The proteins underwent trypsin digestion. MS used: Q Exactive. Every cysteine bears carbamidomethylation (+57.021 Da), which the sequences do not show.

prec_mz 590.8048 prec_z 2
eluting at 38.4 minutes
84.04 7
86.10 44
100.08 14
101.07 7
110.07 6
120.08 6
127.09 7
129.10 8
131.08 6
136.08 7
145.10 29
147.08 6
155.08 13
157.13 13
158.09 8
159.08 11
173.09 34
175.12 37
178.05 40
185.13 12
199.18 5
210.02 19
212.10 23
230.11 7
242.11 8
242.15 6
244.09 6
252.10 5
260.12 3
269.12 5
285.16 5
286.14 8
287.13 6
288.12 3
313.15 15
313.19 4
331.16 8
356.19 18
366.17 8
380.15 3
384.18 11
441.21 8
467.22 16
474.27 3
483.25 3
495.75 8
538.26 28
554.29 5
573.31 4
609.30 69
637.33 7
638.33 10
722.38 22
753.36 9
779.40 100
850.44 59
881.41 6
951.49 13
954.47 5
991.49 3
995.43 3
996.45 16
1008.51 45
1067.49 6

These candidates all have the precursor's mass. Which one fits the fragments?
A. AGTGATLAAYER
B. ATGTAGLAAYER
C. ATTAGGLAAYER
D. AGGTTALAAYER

Chosen: B (ATGTAGLAAYER). Counting the matched b and y ions gives 8 for A, 12 for B, 8 for C and 6 for D.

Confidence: 0.99
Peak identities: 84.04 = E-H2O immonium; 86.10 = L/I immonium; 131.08 = int TG-CO; 136.08 = Y immonium; 145.10 = a2; 155.08 = b2-H2O; 157.13 = int LA-CO; 159.08 = int TG; 173.09 = b2; 175.12 = y1; 185.13 = int LA; 212.10 = b3-H2O; 230.11 = b3; 242.11 = int TGT-H2O; 242.15 = int AGL; 260.12 = int TGT; 287.13 = y2-NH3; 313.15 = b4-H2O; 313.19 = int AGLA; 331.16 = b4; 384.18 = b5-H2O; 441.21 = b6-H2O; 467.22 = y3; 495.75 = y10-H2O++; 538.26 = y4; 554.29 = b7-H2O; 609.30 = y5; 722.38 = y6; 779.40 = y7; 850.44 = y8; 951.49 = y9; 1008.51 = y10